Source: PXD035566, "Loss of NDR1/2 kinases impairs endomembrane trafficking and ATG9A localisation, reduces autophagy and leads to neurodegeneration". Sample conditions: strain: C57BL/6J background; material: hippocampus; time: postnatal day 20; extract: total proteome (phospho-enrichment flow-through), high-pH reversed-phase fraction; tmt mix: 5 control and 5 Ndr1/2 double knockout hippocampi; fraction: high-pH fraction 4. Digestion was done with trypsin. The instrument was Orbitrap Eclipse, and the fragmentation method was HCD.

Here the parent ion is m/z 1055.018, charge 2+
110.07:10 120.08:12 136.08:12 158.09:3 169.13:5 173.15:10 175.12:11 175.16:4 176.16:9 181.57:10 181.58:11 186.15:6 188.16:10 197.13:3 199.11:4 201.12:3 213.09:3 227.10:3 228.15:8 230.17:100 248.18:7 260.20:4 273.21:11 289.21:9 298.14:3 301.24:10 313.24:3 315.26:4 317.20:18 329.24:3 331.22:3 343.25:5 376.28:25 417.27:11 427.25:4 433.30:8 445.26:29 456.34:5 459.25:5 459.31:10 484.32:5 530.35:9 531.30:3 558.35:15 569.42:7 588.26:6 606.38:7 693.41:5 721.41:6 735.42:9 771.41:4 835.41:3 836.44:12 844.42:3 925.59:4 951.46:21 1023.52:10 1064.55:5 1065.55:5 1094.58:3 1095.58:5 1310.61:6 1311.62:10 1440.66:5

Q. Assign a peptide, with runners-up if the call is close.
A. (+229.16)-SQLYDDLMDEFM(+15.99)K(+229.16)
Confidence in the match: 90%
Could also be: (+229.16)-SQLYDDLM(+15.99)DEFMK(+229.16) (confidence 5%)
Too few site-determining ions to place the modification firmly.

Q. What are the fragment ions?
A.
m/z 120.08: imm. F
m/z 136.08: imm. Y
m/z 230.17: intact tag
m/z 289.21: a1
m/z 317.20: b1
m/z 376.28: y1
m/z 417.27: a2
m/z 427.25: b2-H2O
m/z 445.26: b2
m/z 459.31: y2-CH4SO
m/z 530.35: a3
m/z 558.35: b3
m/z 606.38: y3-CH4SO
m/z 693.41: a4
m/z 721.41: b4
m/z 735.42: y4-CH4SO
m/z 836.44: b5
m/z 951.46: b6
m/z 1064.55: b7
m/z 1065.55: b7 13C
m/z 1094.58: y7-CH4SO
m/z 1310.61: b9

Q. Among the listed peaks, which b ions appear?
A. b1, b2, b3, b4, b5, b6, b7 and b9.

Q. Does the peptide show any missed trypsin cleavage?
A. Count: 0.